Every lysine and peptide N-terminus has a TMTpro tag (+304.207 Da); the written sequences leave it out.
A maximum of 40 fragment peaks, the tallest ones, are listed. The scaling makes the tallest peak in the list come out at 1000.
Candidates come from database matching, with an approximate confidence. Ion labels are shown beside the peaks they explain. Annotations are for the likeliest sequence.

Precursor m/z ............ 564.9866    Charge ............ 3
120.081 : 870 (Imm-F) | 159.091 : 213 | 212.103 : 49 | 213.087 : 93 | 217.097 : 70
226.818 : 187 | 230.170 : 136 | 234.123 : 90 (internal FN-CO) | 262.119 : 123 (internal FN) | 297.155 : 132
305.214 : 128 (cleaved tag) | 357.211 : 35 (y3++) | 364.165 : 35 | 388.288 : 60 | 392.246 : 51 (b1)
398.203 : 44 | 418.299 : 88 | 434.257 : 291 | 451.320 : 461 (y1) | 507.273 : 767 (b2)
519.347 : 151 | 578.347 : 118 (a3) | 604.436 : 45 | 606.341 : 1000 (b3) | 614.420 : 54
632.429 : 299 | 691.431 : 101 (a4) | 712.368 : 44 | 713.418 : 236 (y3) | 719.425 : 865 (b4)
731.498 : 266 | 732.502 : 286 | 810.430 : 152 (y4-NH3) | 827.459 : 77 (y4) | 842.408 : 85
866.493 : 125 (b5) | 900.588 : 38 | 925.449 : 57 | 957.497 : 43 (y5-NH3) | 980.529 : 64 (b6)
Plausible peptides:
#1 SDVLFNFN[Deamidated]K (98%)
Formula: C66[13C]14H123N13[15N]4O22
Mass error: +0.0 ppm
Cleavages seen: 7 of 8
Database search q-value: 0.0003

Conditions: Protein cleavage by trypsin. Instrument for these spectra: Orbitrap Fusion Lumos.